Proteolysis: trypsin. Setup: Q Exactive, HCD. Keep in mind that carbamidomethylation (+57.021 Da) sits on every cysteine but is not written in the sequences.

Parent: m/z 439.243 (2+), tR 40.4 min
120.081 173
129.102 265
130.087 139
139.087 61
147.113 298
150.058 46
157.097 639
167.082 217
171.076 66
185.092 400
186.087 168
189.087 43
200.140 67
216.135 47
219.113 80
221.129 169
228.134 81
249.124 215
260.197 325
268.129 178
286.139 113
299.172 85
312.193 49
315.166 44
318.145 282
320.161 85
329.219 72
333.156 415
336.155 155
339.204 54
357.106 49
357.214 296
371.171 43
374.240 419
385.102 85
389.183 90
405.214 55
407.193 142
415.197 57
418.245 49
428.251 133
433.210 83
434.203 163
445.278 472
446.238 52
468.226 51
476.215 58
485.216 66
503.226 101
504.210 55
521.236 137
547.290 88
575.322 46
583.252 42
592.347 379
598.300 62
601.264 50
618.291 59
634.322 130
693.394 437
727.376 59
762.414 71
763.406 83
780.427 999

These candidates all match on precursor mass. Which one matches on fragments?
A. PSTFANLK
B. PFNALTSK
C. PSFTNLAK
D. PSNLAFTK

PSTFANLK (A). Matched ions (b and y): 11 for A, 2 for B, 6 for C and 4 for D.

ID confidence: 99%
Labelled peaks:
mz,ion
120.08,immonium F
129.10,y(1)-H2O
130.09,y(1)-NH3
147.11,y(1)
157.10,a(2)
167.08,b(2)-H2O
171.08,int(ST-H2O)
185.09,b(2)
186.09,int(AN)
189.09,int(ST)
200.14,int(NL-CO)
219.11,int(FA)
221.13,int(TF-CO)
228.13,int(NL)
249.12,int(TF)
260.20,y(2)
268.13,b(3)-H2O
286.14,b(3)
299.17,int(ANL)
318.15,int(STF-H2O)
320.16,int(TFA)
333.16,int(FAN)
336.16,int(STF)
357.21,y(3)-NH3
374.24,y(3)
405.21,a(4)
407.19,int(STFA)
415.20,b(4)-H2O
428.25,y(4)-NH3
433.21,b(4)
434.20,int(TFAN)
445.28,y(4)
446.24,int(FANL)
575.32,y(5)-NH3
592.35,y(5)
601.26,b(6)-NH3
618.29,b(6)
693.39,y(6)
762.41,y(7)-H2O
763.41,y(7)-NH3
780.43,y(7)